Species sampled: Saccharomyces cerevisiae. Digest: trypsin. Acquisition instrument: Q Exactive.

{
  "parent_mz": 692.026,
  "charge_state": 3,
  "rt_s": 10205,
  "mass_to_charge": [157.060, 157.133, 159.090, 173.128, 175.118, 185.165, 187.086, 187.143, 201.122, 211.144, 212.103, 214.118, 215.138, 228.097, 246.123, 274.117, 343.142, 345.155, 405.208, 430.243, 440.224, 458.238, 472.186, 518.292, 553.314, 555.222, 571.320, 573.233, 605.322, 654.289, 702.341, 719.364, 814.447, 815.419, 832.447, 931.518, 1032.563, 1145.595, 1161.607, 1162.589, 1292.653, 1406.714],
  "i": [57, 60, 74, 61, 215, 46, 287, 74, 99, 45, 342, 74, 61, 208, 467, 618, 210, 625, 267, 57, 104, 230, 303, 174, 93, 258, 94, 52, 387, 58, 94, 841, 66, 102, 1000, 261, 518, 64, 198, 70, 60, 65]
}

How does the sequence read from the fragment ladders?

In neutral form, the 3+ precursor at m/z 692.026 has a mass of 2073.056 Da.

y series, C-terminal end first, starting from the mass of water plus a proton (19.018):
y1 175.118: +156.100 = R
y3 405.208: +230.090 = a gap consistent with E + T, or M + V
y4 518.292: +113.084 = L/I
y5 605.322: +87.030 = S
y6 719.364: +114.042 = N
y7 832.447: +113.083 = L/I
y8 931.518: +99.071 = V
y9 1032.563: +101.045 = T
y10 1161.607: +129.044 = E
y11 1292.653: +131.046 = M
Subtracting the last y ion from MH+: 781.41 = a gap of unknown composition

Take a proton (1.007) as the start and read the b series from the N-terminus:
b2 274.117: +273.110 = a gap consistent with S + W
b3 345.155: +71.038 = A
b4 458.238: +113.083 = L/I
b5 571.320: +113.082 = L/I

From b 571.320, y 1292.653 and the neutral mass: 211.10 = a gap consistent with N + P

Together the steps give (273.110 Da)ALL(211.10 Da)METVLNSL(230.090 Da)R, with each open stretch written as its mass. Read L as L or I.

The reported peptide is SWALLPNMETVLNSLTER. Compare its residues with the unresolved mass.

SW accounts for the 273.110 gap (calc. 273.111).
PN accounts for the 211.10 gap (calc. 211.096).
TE accounts for the 230.090 gap (calc. 230.090).
Whole peptide: calculated 2073.056 Da, measured 2073.056.

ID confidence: confident
Annotated peaks:
832.447 → y7+
719.364 → y6+
345.155 → b3+
274.117 → b2+
1032.563 → y9+
246.123 → a2+
605.322 → y5+
212.103 → int PN
472.186 → int PNME
405.208 → y3+
931.518 → y8+
458.238 → b4+
175.118 → y1+
343.142 → int PNM
1161.607 → y10+
518.292 → y4+
440.224 → b4-H2O+
815.419 → y7-NH3+
201.122 → int TV
702.341 → y6-NH3+
571.320 → b5+
553.314 → b5-H2O+
187.143 → int LT-CO
159.090 → imm. W
814.447 → y7-H2O+
173.128 → int TV-CO
215.138 → int LT
1292.653 → y11+
430.243 → a4+
573.233 → int PNMET
211.144 → int LP